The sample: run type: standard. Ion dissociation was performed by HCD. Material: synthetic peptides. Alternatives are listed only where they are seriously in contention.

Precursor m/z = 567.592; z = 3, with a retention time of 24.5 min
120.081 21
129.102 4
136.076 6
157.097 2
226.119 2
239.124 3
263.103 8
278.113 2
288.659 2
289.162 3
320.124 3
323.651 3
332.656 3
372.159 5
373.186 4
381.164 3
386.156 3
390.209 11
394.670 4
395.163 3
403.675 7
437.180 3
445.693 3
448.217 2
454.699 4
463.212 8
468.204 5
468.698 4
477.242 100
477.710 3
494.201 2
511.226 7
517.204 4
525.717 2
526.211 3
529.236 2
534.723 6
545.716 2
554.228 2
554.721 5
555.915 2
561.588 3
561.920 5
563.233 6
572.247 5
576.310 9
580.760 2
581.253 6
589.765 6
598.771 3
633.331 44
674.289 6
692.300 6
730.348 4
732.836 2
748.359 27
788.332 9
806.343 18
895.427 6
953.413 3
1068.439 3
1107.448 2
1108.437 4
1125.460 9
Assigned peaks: 477.242 is y4+, 633.331 is y6+, 748.359 is y7+, 120.081 is Imm-F, 806.343 is b6+, 390.209 is y3+, 576.310 is y5+, 788.332 is b6-H2O+, 1125.460 is b9+, 263.103 is int. FD, 511.226 is b4-H2O+, 403.675 is b6++, 563.233 is b9++, 674.289 is b5-H2O+, 692.300 is b5+, 136.076 is Imm-Y, 895.427 is y8+, 534.723 is b8++, 468.204 is b7-H2O++, 554.721 is b9-NH3++, 561.920 is precursor-NH3+++, 468.698 is b7-NH3++, 394.670 is b6-H2O++, 373.186 is y3-NH3+, 129.102 is int. GV-CO, 1108.437 is b9-NH3+, 730.348 is y7-H2O+, 526.211 is b8-NH3++, 561.588 is precursor-H2O+++, 953.413 is b7+, 289.162 is y2+, 395.163 is b6-NH3++, 239.124 is y4++, 320.124 is int. FDG, 1068.439 is b8+, 288.659 is y5++, 448.217 is y8++, 529.236 is b4+, 278.113 is int. NY, 525.717 is b8-H2O++, 1107.448 is b9-H2O+, 157.097 is int. GV, 554.228 is b9-H2O++
Candidates, best first: {"EERNYNFDGVSTNR": 0.99}
PTMs: none | Elemental formula: C70H105N23O27 | Monoisotopic mass: 1699.7550 Da | Bonds covered: 9 of 13 | Residues the ladder does not order: E1-N4, N13-R14